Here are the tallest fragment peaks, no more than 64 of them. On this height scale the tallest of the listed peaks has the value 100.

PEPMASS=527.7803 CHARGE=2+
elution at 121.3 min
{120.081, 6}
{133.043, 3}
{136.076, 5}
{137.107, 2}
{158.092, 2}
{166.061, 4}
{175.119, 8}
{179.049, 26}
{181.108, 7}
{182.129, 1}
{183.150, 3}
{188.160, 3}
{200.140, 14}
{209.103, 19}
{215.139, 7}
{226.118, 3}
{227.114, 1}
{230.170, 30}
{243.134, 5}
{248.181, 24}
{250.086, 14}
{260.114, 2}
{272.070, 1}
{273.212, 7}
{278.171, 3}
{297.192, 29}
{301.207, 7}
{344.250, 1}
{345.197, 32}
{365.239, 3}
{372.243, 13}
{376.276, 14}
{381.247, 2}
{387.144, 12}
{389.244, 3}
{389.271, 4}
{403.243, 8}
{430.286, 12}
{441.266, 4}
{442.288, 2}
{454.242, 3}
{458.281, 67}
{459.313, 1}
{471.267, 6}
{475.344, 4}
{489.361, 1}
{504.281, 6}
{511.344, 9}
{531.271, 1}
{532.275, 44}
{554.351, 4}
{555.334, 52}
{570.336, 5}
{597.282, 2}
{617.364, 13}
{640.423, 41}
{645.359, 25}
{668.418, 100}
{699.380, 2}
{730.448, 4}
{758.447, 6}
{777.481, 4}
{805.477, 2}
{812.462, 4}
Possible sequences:
1. (tmt)-DLPIHAC(cam) (95%)
Molecular formula: C43[13C]4H76N11[15N]O13S
Theoretical neutral mass: 1053.5480 Da
Error: -1.9 ppm
Bond coverage: 6 of 6
Specificity: one end was not made by the enzyme
Order not fixed by the main ion series: none
Fragment matches: 668.418 b4; 458.281 b2; 555.334 b3; 640.423 a4; 345.197 b1; 230.170 cleaved tag; 179.049 y1; 209.103 int. HA; 250.086 y2; 387.144 y3; 430.286 a2; 403.243 b5²⁺; 181.108 int. HA-CO; 777.481 a5; 133.043 C(cam) immonium; 805.477 b5; 597.282 y5

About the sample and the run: Sample from Homo sapiens. Sample conditions: material: lung tissue; clinical group: never-smoker lung adenocarcinoma without EGFR or ALK alteration; extract: tryptic peptides, high-pH reversed-phase fraction, global proteome; fraction: 8. The digestion used trypsin. Tandem mass spectra were obtained on Q Exactive by means of HCD fragmentation.